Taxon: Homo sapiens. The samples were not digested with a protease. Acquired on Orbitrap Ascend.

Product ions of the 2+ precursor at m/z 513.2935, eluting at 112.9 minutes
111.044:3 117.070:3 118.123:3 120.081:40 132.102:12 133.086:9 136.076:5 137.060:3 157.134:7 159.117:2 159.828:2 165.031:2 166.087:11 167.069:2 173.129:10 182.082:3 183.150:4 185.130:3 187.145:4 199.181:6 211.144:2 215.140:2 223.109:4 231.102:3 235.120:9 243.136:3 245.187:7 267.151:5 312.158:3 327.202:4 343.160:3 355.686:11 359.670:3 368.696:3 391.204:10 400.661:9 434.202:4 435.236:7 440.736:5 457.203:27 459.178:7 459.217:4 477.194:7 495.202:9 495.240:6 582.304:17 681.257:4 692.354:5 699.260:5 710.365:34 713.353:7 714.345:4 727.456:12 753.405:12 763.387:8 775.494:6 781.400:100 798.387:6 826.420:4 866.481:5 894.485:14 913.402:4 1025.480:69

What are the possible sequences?
- HPSLFQALL, probability 99%

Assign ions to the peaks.
120.081 = F immonium | 132.102 = y1 | 157.134 = int AL-CO | 185.130 = int AL | 235.120 = b2 | 245.187 = y2 | 355.686 = b6(2+) | 391.204 = b7(2+) | 435.236 = b4 | 582.304 = b5 | 692.354 = b6-H2O | 710.365 = b6 | 753.405 = a7 | 763.387 = b7-H2O | 781.400 = b7 | 894.485 = b8

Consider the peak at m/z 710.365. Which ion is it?
The ion b6 gives the peak at m/z 710.365; it corresponds to the first 6 residues (HPSLFQ), charge 1+.

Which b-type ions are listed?
b2, b4, b5, b6, b7 and b8.